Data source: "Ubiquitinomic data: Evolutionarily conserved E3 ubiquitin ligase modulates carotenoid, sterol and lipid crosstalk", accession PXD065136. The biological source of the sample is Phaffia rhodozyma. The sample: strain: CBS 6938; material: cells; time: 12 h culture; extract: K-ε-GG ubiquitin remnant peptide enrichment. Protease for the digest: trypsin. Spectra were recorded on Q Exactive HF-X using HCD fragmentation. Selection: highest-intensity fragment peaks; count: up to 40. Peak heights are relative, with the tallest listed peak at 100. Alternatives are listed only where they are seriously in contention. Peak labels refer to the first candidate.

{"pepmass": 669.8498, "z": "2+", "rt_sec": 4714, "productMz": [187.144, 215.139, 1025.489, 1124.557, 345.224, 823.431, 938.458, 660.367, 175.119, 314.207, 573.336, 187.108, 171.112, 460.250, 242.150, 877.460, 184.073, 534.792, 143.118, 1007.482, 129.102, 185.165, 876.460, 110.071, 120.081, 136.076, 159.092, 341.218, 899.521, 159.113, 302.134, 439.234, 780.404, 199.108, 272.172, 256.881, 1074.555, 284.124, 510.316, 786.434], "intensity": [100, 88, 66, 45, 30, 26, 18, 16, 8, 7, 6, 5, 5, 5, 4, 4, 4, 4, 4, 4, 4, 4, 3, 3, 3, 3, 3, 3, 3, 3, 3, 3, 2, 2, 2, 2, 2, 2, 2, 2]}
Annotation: y1 +R 175.12, y3 +GL 345.22, y4 +D 460.25, y5 +I 573.34, y6 +S 660.37, y7 +Y 823.43, y8 +D 938.46, y9 +S 1025.49, y10 +V 1124.56, b2 +TL 215.14, b3 +V 314.21, y9-H2O 1007.48, a2 187.14, int. VS-CO 159.11, int. VS 187.11, int. VSD-H2O 284.12, int. VSD 302.13, imm Y 136.08
Assignment: TLVSDYSIDGLR, probability 0.99
Formula: C58H95N15O21
Theoretical neutral mass: 1337.6827 Da
Intensity explained: 86%
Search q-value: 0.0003
Residues whose order the peaks leave open: T1-L2, G10-L11
Apparently also in the isolation window: AVAVVIDPIQSVK (2+, m/z 669.90): b2 171.11, b3 242.15, b4 341.22, y7 786.43, y8 899.52